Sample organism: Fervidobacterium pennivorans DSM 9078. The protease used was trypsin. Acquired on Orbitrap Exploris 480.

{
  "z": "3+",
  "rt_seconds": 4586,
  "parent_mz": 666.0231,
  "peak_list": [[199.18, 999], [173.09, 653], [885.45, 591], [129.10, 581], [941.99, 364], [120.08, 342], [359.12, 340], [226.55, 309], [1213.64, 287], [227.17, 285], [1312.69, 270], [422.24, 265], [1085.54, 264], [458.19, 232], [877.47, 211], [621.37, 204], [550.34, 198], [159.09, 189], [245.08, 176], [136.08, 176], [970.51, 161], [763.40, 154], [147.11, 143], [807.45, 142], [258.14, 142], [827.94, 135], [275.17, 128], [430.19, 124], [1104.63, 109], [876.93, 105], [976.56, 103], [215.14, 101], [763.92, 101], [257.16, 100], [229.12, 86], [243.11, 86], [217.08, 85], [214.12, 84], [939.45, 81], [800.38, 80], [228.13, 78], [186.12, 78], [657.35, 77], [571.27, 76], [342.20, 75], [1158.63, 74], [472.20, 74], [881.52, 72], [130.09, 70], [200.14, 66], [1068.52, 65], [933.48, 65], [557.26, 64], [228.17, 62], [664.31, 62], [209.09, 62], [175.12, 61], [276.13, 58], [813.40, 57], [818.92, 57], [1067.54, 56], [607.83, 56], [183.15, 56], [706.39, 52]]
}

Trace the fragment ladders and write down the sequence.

Precursor neutral mass is 1995.047 Da (m/z 666.0231, charge state 3+).

For the y series, read from the C-terminus and start from water plus a proton (19.018):
y1 147.11: +128.09 = K
y2 275.17: +128.06 = Q
y3 422.24: +147.07 = F
y4 550.34: +128.10 = K
y5 621.37: +71.03 = A
y6 807.45: +186.08 = W
y7 970.51: +163.06 = Y
y8 1085.54: +115.03 = D
y9 1213.64: +128.10 = K
y10 1312.69: +99.05 = V
MH+ minus the last y ion: 683.36 = an open gap

b series, N-terminal end first, starting from the mass of a proton (1.007):
b2 227.17: +226.16 = a mass that would fit L/I + L/I
b3 342.20: +115.03 = D

Given the precursor mass, the b ion at 342.20 and the y ion at 1312.69 break bonds that are 342.17 apart: a gap that could be R + W

Combined: <226.16>D<342.17>VKDYWAKFQK. These steps give only the mass of each gap.

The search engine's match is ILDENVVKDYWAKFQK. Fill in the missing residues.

226.16: IL, 226.168 by calculation
342.17: ENV, 342.154 by calculation
Total: 1995.047 Da calculated, 1995.047 Da from the precursor.

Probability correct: 99%
Peak identities: 147.11 = y1, 275.17 = y2, 422.24 = y3, 550.34 = y4, 621.37 = y5, 807.45 = y6, 970.51 = y7, 1085.54 = y8, 1213.64 = y9, 1312.69 = y10, 706.39 = y11++, 827.94 = y13++, 885.45 = y14++, 941.99 = y15++, 227.17 = b2, 342.20 = b3, 129.10 = y1-H2O, 130.09 = y1-NH3, 257.16 = y2-H2O, 258.14 = y2-NH3, 1067.54 = y8-H2O, 1068.52 = y8-NH3, 818.92 = y13-H2O++, 876.93 = y14-NH3++, 933.48 = y15-NH3++, 199.18 = a2, 186.12 = internal NV-CO, 200.14 = internal AK, 214.12 = internal NV, 217.08 = internal DE-CO, 229.12 = internal LD, 245.08 = internal DE, 276.13 = internal FQ, 359.12 = internal DEN, 458.19 = internal DENV, 472.20 = internal LDEN, 120.08 = imm F, 136.08 = imm Y, 159.09 = imm W